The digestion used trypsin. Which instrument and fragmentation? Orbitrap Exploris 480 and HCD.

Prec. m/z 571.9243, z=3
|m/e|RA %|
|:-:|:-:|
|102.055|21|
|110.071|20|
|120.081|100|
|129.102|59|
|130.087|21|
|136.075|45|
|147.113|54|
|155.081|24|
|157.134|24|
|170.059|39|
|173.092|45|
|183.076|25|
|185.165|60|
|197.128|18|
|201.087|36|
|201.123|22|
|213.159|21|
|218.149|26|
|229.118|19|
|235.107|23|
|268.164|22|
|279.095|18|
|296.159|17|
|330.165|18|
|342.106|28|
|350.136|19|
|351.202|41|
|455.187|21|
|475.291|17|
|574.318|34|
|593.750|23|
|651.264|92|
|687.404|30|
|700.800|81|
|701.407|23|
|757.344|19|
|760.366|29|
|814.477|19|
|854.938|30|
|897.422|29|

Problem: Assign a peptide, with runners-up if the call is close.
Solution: EAIVDC[+57.0215]EHFFDGFK, 0.99

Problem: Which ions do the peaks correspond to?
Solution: 120.081 F immonium; 651.264 y10^2; 700.800 y11^2; 185.165 int. IV-CO; 129.102 y1-H2O; 147.113 y1; 173.092 a2; 351.202 y3; 201.087 b2; 897.422 y7; 760.366 y6; 183.076 b2-H2O; 593.750 y9^2; 130.087 y1-NH3; 102.055 a1; 213.159 int. IV; 110.071 H immonium; 757.344 y12^2; 296.159 b3-H2O

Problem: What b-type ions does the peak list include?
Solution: b2.